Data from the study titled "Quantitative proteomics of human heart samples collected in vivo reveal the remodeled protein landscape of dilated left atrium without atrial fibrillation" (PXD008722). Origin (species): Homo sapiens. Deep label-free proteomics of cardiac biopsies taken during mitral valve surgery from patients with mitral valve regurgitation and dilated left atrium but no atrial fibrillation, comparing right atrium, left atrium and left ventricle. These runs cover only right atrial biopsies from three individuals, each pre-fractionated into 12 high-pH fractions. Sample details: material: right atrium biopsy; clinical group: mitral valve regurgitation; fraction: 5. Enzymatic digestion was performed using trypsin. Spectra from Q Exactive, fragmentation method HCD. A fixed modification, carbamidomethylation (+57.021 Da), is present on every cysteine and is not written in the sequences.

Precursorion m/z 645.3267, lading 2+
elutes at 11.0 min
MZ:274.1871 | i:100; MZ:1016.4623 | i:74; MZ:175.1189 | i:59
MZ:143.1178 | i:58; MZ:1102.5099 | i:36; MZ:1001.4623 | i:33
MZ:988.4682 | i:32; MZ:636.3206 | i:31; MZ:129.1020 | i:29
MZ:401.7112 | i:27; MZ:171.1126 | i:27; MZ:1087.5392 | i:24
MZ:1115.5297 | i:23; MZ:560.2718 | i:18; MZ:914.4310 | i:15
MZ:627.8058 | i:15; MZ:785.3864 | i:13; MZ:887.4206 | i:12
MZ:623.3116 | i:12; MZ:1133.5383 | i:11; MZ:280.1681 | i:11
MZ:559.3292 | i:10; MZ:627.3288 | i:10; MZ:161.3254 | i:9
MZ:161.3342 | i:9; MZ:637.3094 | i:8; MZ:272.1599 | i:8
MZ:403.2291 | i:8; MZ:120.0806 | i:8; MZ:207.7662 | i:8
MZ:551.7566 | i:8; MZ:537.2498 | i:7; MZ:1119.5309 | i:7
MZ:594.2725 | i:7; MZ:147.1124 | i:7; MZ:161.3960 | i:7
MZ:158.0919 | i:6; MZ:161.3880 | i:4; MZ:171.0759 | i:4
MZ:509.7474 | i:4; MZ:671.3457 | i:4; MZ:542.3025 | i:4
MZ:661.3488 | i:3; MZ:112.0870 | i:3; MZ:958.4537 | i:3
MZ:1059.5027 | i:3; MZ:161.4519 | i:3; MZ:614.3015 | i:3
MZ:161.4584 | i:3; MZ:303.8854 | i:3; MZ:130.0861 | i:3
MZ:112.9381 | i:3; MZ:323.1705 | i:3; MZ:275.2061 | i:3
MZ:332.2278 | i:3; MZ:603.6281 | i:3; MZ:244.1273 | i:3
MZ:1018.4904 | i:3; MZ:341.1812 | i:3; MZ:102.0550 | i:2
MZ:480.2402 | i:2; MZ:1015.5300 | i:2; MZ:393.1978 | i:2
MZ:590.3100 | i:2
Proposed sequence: GITSENEREVR
Certainty: confident
PTMs: none
Calculated monoisotopic mass: 1288.6371 Da
Error: +1.3 ppm
Source protein: Wolframin (WFS1, O76024)
Location: 154-164
Species: Homo sapiens
Residues the ladder does not order: G1-I2, S4-E5, N6-E7
Fragment ions: 274.1871 y2, 1016.4623 b9, 175.1189 y1, 143.1178 a2, 1102.5099 y9-17, 1001.4623 y8-17, 988.4682 a9, 636.3206 prec-18^2, 401.7112 y6^2, 171.1126 b2, 1087.5392 a10, 1115.5297 b10, 560.2718 y9^2, 914.4310 y7-17, 785.3864 y6-17, 887.4206 b8, 559.3292 y4, 272.1599 b3, 403.2291 y3, 551.7566 y9-17^2, 1119.5309 y9, 158.0919 y1-17, 509.7474 y8^2, 671.3457 y5-17, 542.3025 y4-17, 112.0870 imm R-17, 1018.4904 y8, 341.1812 b4-18, 102.0550 imm E, 393.1978 y6-17^2